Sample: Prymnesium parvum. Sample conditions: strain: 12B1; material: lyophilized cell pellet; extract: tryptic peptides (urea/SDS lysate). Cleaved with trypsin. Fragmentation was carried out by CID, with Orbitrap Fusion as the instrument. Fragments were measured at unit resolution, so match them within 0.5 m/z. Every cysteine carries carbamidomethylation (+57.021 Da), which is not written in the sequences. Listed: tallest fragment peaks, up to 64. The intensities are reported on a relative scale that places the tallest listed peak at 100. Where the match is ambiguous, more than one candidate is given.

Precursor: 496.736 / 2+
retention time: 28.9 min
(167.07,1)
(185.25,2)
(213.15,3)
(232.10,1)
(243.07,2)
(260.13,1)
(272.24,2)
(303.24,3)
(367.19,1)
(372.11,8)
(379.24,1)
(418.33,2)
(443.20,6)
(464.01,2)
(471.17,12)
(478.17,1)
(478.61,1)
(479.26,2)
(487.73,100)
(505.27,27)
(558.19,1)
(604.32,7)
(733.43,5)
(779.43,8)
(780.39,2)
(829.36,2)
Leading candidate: QMEVSDGVK
Probability: 0.99
Calculated monoisotopic mass: 991.4644 Da | Intensity explained: 83% | Bond coverage: 5 of 8 | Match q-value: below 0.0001 | Organism: Prymnesium parvum | Order not fixed by the main ion series: Q1-M2, G7-K9
Annotated peaks: y3 (303.24) | y4 (418.33) | y5 (505.27) | y6 (604.32) | y7 (733.43) | b2 (260.13) | b2-NH3 (243.07) | b3-NH3 (372.11) | b4-NH3 (471.17) | a2 (232.10) | prec-H2O^2 (487.73)